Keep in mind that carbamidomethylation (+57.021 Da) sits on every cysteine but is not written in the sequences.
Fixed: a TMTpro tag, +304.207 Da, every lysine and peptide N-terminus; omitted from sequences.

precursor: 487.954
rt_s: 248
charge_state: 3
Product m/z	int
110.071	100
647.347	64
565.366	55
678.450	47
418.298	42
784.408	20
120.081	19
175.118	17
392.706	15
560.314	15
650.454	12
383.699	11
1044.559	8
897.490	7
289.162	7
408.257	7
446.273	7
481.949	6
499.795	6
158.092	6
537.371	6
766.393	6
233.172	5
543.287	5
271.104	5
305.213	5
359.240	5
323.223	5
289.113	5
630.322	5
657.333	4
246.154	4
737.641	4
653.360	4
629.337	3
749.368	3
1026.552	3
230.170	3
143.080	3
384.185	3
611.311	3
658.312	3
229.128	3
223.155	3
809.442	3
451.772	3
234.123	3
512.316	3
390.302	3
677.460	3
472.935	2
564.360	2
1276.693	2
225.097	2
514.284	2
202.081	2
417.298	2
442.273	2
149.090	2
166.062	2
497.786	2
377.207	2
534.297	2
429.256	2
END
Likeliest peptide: IFLHSNSIAR
Assignment confidence: firm
Lower-ranked matches: none found
Monoisotopic mass: 1460.8424 Da; Intensity explained: 86%; Protein's organism: Homo sapiens
Labelled peaks: immonium H (110.07); y6 (647.35); b2 (565.37); b3 (678.45); b1 (418.30); y7 (784.41); immonium F (120.08); y1 (175.12); y7++ (392.71); y5 (560.31); a3 (650.45); y7-H2O++ (383.70); y9 (1044.56); y8 (897.49); b4++ (408.26); y4 (446.27); precursor-H2O+++ (481.95); b6-H2O++ (499.80); y1-NH3 (158.09); a2 (537.37); y7-H2O (766.39); y5-NH3 (543.29); SNS-H2O internal (271.10); cleaved tag (305.21); y3 (359.24); SNS internal (289.11); y6-NH3 (630.32); y2 (246.15); y6-H2O (629.34); y9-H2O (1026.55); y2-NH3 (229.13); b5++ (451.77); a1 (390.30); HS internal (225.10); SN internal (202.08)

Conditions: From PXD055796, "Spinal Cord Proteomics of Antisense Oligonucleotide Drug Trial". Taxon: Homo sapiens. Sample details: run type: fraction series; material: spinal cord tissue; extract: high-pH reversed-phase peptide fraction; fraction: 25. Protein digestion was performed with trypsin. Fragmentation was carried out by HCD, with Orbitrap Astral as the instrument.